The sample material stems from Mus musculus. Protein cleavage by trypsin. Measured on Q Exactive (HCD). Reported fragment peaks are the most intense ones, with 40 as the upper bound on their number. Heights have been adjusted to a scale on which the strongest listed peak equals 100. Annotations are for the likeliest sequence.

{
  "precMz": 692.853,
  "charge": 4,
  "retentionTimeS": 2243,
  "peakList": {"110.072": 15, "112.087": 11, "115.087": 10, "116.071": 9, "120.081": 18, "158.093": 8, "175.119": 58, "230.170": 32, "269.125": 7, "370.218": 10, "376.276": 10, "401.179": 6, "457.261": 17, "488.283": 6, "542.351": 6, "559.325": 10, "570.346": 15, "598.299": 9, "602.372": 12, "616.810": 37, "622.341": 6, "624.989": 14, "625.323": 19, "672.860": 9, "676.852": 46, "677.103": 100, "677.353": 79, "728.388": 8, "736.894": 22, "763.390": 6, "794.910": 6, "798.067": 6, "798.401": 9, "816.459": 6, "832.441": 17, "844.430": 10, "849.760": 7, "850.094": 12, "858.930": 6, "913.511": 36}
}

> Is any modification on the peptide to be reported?
Yes. Modification(s): a TMT 6/10/11-plex tag on the N-terminus and oxidation on M1.

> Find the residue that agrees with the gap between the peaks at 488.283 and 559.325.
Subtraction gives 71.042, which matches the residue mass of alanine (A) (71.037).

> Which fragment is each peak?
y1 (175.119); y4 (488.283); y5 (559.325); y8 (816.459); y9 (913.511); y9²⁺ (457.261); y12²⁺ (622.341); y13²⁺ (672.860); y14²⁺ (736.894); y16²⁺ (858.930); y17³⁺ (624.989); y22³⁺ (798.067); y1-NH3 (158.093); y14-NH3²⁺ (728.388); b4-CH4SO (570.346); b6-CH4SO (832.441); precursor-CH4SO⁴⁺ (676.852); int. DRE (401.179); immonium R-NH3 (112.087); immonium F (120.081); tag ion (230.170); y17³⁺ M+1 (625.323); precursor-CH4SO⁴⁺ M+1 (677.103); precursor-CH4SO⁴⁺ M+2 (677.353); y22³⁺ M+1 (798.401)

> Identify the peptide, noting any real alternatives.
[+229.1629]-M[+15.9949]GSIFDREDQTSSRPGSLAALER
Match probability: 99%

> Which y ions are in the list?
y1, y4, y5, y8, y9, y12, y13, y14, y16, y17 and y22.

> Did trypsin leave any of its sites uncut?
n = 1; after R7.

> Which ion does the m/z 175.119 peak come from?
m/z 175.119, ion y1, the last residue (R), charge 1+.

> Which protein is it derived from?
Smoothelin (Smtn, Q921U8), residues 724 to 746.